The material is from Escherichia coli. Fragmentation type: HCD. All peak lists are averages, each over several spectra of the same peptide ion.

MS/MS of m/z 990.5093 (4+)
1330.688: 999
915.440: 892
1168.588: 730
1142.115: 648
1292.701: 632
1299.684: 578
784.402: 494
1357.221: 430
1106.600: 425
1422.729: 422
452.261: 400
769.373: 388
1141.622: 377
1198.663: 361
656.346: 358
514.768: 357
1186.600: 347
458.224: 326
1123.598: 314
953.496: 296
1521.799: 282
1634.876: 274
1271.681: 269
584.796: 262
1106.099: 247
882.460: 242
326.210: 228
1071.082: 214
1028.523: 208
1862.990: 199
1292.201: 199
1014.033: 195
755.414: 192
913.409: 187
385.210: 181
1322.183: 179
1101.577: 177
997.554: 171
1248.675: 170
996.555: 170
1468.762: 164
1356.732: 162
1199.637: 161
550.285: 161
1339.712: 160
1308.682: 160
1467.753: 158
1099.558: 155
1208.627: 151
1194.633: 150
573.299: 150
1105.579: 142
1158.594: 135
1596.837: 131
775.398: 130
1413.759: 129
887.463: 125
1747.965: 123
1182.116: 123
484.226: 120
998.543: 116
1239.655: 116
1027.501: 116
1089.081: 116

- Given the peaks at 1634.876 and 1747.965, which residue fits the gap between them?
  The gap amounts to 113.089; the matching residue is leucine or isoleucine (L/I) at residue mass 113.084.

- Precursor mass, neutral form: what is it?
  Neutral mass: 3958.008 Da; formula: (m/z − 1.00728) × 4.

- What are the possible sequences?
  NRAAIEEMLASLPAEWSNIDILVNNAGLALGMEPAHK
Confidence in the match: 99%

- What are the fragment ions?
  452.261: y4+, 769.373: y7+, 882.460: y8+, 953.496: y9+, 1123.598: y11+, 1194.633: y12+, 1308.682: y13+, 1422.729: y14+, 1521.799: y15+, 1634.876: y16+, 1747.965: y17+, 1862.990: y18+, 1089.081: y21++, 1182.116: y22++, 1330.688: y25++, 887.463: y25+++, 784.402: b7+, 915.440: b8+, 458.224: b8++, 1028.523: b9+, 514.768: b9++, 1099.558: b10+, 550.285: b10++, 1186.600: b11+, 1299.684: b12+, 1467.753: b14+, 1596.837: b15+, 1105.579: y11-H2O+, 1322.183: y25-NH3++, 1168.588: b11-H2O+, 584.796: b11-H2O++, 1158.594: a11+, 1271.681: a12+, 385.210: AAIE internal, 484.226: PAEW internal, 1468.762: b14+ iso1

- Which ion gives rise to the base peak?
  The peak at m/z 1330.688 is assigned to y25++, which represents the last 25 residues (PAEWSNIDILVNNAGLALGMEPAHK), charge 2+.